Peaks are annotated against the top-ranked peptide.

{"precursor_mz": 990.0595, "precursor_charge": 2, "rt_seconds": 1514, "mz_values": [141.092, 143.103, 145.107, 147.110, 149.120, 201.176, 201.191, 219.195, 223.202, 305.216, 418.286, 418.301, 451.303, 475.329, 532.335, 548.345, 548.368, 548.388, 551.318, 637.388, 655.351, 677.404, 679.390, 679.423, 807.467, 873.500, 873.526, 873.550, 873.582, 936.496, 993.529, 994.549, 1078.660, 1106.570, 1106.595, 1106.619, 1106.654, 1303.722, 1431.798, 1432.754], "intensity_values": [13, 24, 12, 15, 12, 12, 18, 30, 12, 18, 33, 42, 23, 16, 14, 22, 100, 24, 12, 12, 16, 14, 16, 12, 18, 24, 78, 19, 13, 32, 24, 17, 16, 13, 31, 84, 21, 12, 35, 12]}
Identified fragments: 451.303 -> y1 | 548.368 -> y2 | 677.404 -> y3 | 873.526 -> y5 | 418.301 -> b1 | 475.329 -> b2 | 532.335 -> b3 | 679.423 -> b4 | 807.467 -> b5 | 936.496 -> b6 | 993.529 -> b7 | 1106.619 -> b8 | 1431.798 -> b11 | 305.216 -> tag ion
Likeliest peptide: (itraq8)-IGGFQEGIPVEPK(itraq8) (almost certain, 99%)
Elemental formula: C77[13C]14H147N21[15N]2O25; Mass error: -15.4 ppm; Explained intensity: 52%; Cleavages seen: 11 of 12; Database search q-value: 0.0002

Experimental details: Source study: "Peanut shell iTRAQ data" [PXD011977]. Sample from Arachis hypogaea. Sample conditions: run type: fraction series; material: shell; extract: high-pH reversed-phase peptide fraction; itraq channels: mixed treatment conditions. Peptides were produced with trypsin as the protease. Which instrument? TripleTOF 5600.